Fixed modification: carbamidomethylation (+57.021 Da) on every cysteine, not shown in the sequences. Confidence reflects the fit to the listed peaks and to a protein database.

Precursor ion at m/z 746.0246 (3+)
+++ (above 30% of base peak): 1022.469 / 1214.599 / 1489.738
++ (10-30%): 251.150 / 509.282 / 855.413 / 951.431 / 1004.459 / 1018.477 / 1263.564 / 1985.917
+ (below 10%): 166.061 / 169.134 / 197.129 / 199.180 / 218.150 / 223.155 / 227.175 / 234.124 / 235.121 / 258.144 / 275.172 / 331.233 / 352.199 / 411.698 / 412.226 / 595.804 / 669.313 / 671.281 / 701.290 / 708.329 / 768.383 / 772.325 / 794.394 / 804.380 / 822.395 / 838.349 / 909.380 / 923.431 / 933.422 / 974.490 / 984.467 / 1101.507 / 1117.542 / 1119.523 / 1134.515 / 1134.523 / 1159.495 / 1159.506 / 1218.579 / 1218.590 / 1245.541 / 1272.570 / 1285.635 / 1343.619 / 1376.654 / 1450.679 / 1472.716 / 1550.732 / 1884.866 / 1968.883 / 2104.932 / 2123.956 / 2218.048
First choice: LHTFEGHEAPVYSVCPHQK
Chance of being right: 99%
Other candidates: n/a
Modified residues: only the fixed ones; Theoretical neutral mass: 2235.0531 Da; Mass error: -0.5 ppm; Matched intensity: 59%; Backbone bonds with an ion: 14 of 18; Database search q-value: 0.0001; Measured neutral mass: 2235.052 Da; Order taken from the database: F4-H7, Q18-K19
Peak annotations:
- y2, 275.172
- y3, 412.226
- y4, 509.282
- y5, 669.313
- y6, 768.383
- y7, 855.413
- y8, 1018.477
- y9, 1117.542
- y10, 1214.599
- y11, 1285.635
- y16, 1884.866
- y17, 1985.917
- y18+++, 708.329
- b2, 251.150
- b3, 352.199
- b7, 822.395
- b7++, 411.698
- b8, 951.431
- b9, 1022.469
- b10, 1119.523
- b11, 1218.590
- y2-NH3, 258.144
- y17-NH3, 1968.883
- b7-H2O, 804.380
- b8-H2O, 933.422
- b9-H2O, 1004.459
- b10-H2O, 1101.507
- b13-H2O, 1450.679
- a2, 223.155
- a7, 794.394
- a8, 923.431
- internal PV-CO, 169.134
- internal PV, 197.129
- internal PH, 235.121

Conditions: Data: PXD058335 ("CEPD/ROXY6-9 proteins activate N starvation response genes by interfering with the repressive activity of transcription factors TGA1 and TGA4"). This one is from Arabidopsis thaliana. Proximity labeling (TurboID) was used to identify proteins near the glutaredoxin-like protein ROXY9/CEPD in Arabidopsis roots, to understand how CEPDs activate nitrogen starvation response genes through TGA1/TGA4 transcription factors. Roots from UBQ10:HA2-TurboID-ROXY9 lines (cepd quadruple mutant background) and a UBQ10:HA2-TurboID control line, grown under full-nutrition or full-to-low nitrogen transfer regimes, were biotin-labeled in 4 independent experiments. The sample: strain: Col-0; material: root; treatment: biotin 150 µM, 1 h; extract: streptavidin pull-down of biotinylated proteins. The proteins had been digested by trypsin. Data acquired on Q Exactive HF. Fragment m/z values are singly charged equivalents where a charge could be assigned, and as recorded otherwise.